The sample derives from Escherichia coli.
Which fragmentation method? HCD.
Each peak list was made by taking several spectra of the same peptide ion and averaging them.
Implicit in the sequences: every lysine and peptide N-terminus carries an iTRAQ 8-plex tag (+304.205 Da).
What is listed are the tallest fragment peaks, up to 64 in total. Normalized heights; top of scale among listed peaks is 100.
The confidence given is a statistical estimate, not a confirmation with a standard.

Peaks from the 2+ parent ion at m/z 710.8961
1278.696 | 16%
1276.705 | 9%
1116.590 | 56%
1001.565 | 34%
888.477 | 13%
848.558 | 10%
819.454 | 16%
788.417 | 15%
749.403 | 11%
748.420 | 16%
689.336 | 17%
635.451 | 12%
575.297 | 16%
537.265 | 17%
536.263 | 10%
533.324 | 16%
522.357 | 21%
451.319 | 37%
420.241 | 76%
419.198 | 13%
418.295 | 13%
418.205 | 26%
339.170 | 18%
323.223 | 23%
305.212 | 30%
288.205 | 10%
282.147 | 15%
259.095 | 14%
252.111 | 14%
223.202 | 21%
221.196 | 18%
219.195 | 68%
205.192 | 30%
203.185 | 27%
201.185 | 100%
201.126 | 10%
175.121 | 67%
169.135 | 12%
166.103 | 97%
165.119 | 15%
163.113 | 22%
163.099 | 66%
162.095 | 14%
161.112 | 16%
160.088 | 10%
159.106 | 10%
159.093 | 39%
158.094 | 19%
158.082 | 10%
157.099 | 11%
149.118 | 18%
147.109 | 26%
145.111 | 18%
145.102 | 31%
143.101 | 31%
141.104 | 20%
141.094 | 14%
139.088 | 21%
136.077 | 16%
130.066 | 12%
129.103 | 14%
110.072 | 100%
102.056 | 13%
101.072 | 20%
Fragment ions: Q immonium = 101.072, y1-NH3 = 158.094, W immonium = 159.093, y1 = 175.121, y2 = 288.205, whole tag = 305.212, b1 = 420.241, b2 = 533.324, b4 = 748.420, b5 = 819.454, y7 = 888.477, y8 = 1001.565, b7-NH3 = 1116.590
Leading candidate: DITNAWQLR
Certainty: 0.99
Competing matches: n/a
Modified residues: only the fixed ones
Bonds covered: 6 of 8
Species: Escherichia coli